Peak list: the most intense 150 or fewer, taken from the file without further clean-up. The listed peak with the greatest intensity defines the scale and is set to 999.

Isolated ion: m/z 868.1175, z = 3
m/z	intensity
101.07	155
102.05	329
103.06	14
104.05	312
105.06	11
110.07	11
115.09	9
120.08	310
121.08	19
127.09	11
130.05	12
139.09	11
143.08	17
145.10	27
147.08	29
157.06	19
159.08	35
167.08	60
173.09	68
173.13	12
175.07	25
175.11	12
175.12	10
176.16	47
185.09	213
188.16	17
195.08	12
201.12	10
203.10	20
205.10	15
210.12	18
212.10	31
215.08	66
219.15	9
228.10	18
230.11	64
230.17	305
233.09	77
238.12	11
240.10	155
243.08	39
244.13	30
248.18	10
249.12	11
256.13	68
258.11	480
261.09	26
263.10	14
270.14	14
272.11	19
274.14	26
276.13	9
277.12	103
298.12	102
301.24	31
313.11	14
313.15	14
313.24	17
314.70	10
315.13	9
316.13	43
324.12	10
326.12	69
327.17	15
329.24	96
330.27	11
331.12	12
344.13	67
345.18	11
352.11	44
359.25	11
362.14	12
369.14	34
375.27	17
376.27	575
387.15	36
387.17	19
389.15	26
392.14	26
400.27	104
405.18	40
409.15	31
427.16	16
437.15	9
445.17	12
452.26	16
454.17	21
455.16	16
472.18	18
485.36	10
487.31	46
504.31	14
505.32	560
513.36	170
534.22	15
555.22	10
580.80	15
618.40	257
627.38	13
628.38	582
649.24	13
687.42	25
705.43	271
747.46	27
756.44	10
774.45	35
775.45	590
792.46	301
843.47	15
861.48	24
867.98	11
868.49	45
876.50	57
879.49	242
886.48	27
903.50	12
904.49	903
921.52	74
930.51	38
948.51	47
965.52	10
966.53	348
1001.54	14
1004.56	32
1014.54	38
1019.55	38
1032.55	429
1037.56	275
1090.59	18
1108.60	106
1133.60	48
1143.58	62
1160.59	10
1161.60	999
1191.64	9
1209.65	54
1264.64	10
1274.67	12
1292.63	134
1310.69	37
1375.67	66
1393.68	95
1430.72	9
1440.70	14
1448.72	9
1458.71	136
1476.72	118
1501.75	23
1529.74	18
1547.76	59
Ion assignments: 1161.60 -> b8+; 904.49 -> b6+; 775.45 -> b5+; 628.38 -> b4+; 376.27 -> y1+; 505.32 -> y2+; 258.11 -> internal EQ; 1032.55 -> b7+; 966.53 -> y7+; 102.05 -> imm(E); 104.05 -> imm(M); 120.08 -> imm(F); 230.17 -> whole tag; 792.46 -> y5+; 1037.56 -> y8+; 705.43 -> y4+; 618.40 -> y3+; 879.49 -> y6+; 185.09 -> internal TT-H2O; 513.36 -> b3+; 101.07 -> imm(Q); 240.10 -> internal EQ-H2O; 1292.63 -> b9+; 1476.72 -> b11-H2O+; 1108.60 -> y9+; 400.27 -> b2+; 277.12 -> internal FE; 329.24 -> b1+; 1393.68 -> b10+; 233.09 -> internal MT; 256.13 -> internal TTA-H2O; 173.09 -> internal TA; 344.13 -> internal EMT-H2O; 1375.67 -> b10-H2O+; 215.08 -> internal MT-H2O; 230.11 -> internal AAS; 1143.58 -> b8-H2O+; 1547.76 -> b12-H2O+; 876.50 -> a6+; 1209.65 -> y10+; 1133.60 -> a8+; 948.51 -> y7-H2O+; 487.31 -> y2-H2O+; 405.18 -> internal FEQ; 243.08 -> internal EM-H2O; 1014.54 -> b7-H2O+; 1019.55 -> y8-H2O+; 1310.69 -> y11+; 159.08 -> internal AS; 774.45 -> y5-H2O+; 1004.56 -> a7+; 301.24 -> a1+; 212.10 -> internal AAS-H2O; 244.13 -> internal TAA; 147.08 -> internal SS-CO; 886.48 -> b6-H2O+; 145.10 -> internal TA-CO; 747.46 -> a5+; 392.14 -> internal DFE; 389.15 -> internal QEM; 274.14 -> internal TTA; 261.09 -> internal EM; 175.07 -> internal SS; 687.42 -> y4-H2O+; 861.48 -> y6-H2O+; 203.10 -> internal TT; 121.08 -> imm(F) iso1; 387.17 -> internal FEQ-H2O; 157.06 -> internal SS-H2O; 1090.59 -> y9-H2O+; 143.08 -> internal AA; 534.22 -> internal FEQE; 205.10 -> internal MT-CO; 103.06 -> imm(E) iso1; 263.10 -> internal DF; 362.14 -> internal EMT; 173.13 -> internal SL-CO; 175.11 -> internal TT-CO; 345.18 -> internal TTAA; 359.25 -> y1-NH3+; 105.06 -> imm(M) iso1; 249.12 -> internal FE-CO; 1264.64 -> a9+; 201.12 -> internal SL; 485.36 -> a3+; 115.09 -> internal AA-CO; 1191.64 -> y10-H2O+
Candidate sequences:
* [+229.1629]-VALDFEQEMTTAASSSSLEK[+229.1629]: secure, 99%
Elemental formula: C106[13C]8H186N24[15N]2O40S; Monoisotopic mass: 2601.3249 Da; Share of listed intensity explained: 89%; Bond coverage: 19 of 19; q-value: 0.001; Protein match: Uncharacterized protein (NEMVEDRAFT_v1g188243, A7SCN8); Organism: Nematostella vectensis; Specificity: one end was not made by the enzyme; Residues whose order the peaks leave open: none

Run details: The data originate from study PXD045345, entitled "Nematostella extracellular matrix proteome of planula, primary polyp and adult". The sample was prepared from Nematostella vectensis. Sample conditions: material: decellularized mesoglea (extracellular matrix). Digestion: trypsin. MS/MS acquired on Q Exactive.